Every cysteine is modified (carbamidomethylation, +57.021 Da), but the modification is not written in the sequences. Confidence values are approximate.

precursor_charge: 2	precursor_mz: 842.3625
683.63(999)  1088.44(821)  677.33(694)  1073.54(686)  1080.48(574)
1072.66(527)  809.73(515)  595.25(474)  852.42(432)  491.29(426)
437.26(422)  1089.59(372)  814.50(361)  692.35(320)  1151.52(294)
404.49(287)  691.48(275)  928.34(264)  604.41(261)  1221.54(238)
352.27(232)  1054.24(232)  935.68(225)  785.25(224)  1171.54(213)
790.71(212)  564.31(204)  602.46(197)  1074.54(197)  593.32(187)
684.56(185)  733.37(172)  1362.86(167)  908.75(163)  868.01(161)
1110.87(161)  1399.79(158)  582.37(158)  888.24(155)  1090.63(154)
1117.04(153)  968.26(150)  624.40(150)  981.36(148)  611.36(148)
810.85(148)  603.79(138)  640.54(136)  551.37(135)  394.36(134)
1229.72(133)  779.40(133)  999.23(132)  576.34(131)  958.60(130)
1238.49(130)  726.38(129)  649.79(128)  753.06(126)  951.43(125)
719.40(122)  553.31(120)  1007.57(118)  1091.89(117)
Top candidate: ATLCSAEVCQCAEGK (0.99)
Matched intensity: 20%
Backbone bonds with an ion: 7 of 14
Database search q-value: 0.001
Measured neutral mass: 1682.710 Da
Identified fragments: y9 = 1080.48; y7 = 852.42; b8-H2O = 814.50; y6 = 692.35; y10 = 1151.52; b6 = 604.41; y11-NH3 = 1221.54; y5 = 564.31; b7 = 733.37; a6 or y10++ = 576.34; y11 = 1238.49; y8 = 951.43

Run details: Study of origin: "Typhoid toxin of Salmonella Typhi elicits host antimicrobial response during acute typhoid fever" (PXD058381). The sample analysed here came from Homo sapiens. Sample details: material: blood plasma, immunodepleted of 14 abundant proteins. Digestion: trypsin. Spectra from LTQ Orbitrap Elite, fragmentation method CID. Fragment m/z values are accurate only to about 0.5.